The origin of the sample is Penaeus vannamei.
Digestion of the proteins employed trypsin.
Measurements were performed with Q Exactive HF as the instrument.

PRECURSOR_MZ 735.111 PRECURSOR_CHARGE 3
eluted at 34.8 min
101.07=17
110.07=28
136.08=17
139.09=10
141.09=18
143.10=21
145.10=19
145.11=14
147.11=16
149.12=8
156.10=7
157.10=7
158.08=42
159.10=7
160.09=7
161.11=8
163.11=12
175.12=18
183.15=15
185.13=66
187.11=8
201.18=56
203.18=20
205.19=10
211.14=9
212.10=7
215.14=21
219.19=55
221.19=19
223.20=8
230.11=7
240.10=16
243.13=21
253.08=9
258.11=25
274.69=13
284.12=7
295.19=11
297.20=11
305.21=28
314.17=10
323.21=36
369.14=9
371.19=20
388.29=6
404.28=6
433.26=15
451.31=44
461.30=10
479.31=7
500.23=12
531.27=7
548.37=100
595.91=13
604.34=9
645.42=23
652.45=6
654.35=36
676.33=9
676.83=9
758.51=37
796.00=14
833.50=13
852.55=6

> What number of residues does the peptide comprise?
Residue count: 14.

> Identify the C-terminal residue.
K = lysine.

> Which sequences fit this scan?
IEQELGTEIK(itraq8)PIPK(itraq8)
Posterior probability: 99%

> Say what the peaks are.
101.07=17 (imm(Q))
110.07=28 (unknown)
136.08=17 (unknown)
139.09=10 (unknown)
141.09=18 (unknown)
143.10=21 (unknown)
145.10=19 (unknown)
145.11=14 (unknown)
147.11=16 (unknown)
149.12=8 (unknown)
156.10=7 (unknown)
157.10=7 (unknown)
158.08=42 (unknown)
159.10=7 (unknown)
160.09=7 (unknown)
161.11=8 (unknown)
163.11=12 (unknown)
175.12=18 (unknown)
183.15=15 (unknown)
185.13=66 (unknown)
187.11=8 (unknown)
201.18=56 (unknown)
203.18=20 (unknown)
205.19=10 (unknown)
211.14=9 (unknown)
212.10=7 (unknown)
215.14=21 (a2)
219.19=55 (unknown)
221.19=19 (unknown)
223.20=8 (unknown)
230.11=7 (unknown)
240.10=16 (unknown)
243.13=21 (b2)
253.08=9 (unknown)
258.11=25 (unknown)
274.69=13 (y2++)
284.12=7 (unknown)
295.19=11 (unknown)
297.20=11 (unknown)
305.21=28 (unknown)
314.17=10 (unknown)
323.21=36 (unknown)
369.14=9 (unknown)
371.19=20 (b3)
388.29=6 (unknown)
404.28=6 (unknown)
433.26=15 (unknown)
451.31=44 (y1)
461.30=10 (unknown)
479.31=7 (unknown)
500.23=12 (b4)
531.27=7 (unknown)
548.37=100 (y2)
595.91=13 (y5++)
604.34=9 (unknown)
645.42=23 (unknown)
652.45=6 (y6++)
654.35=36 (unknown)
676.33=9 (unknown)
676.83=9 (unknown)
758.51=37 (y4)
796.00=14 (y9++)
833.50=13 (unknown)
852.55=6 (y10++)